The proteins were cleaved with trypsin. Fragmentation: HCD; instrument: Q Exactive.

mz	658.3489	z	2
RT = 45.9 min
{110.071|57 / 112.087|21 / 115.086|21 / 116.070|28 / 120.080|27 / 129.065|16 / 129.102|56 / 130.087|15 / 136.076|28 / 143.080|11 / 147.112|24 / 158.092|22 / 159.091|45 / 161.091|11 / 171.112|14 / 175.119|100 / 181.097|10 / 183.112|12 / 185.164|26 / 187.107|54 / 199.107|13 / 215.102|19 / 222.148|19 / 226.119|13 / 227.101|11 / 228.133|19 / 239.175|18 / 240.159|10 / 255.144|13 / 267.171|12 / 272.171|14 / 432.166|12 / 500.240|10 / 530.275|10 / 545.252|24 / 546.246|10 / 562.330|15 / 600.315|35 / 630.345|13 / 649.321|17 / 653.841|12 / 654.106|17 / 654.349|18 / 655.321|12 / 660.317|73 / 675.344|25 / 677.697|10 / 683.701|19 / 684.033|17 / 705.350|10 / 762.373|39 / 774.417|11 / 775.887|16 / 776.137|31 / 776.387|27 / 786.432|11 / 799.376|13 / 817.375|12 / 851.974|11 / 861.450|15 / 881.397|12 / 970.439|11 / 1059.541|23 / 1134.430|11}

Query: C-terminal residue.
It is arginine (R).

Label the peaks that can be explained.
y1 (175.12), y8 (762.37), y11 (1059.54), y1-NH3 (158.09), R-NH3 immonium (112.09), y2 (272.17), y2-NH3 (255.14), y7 (705.35), y11++ (530.28)

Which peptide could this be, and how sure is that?
KQPTVGGTSSTPR
Certainty: 0.99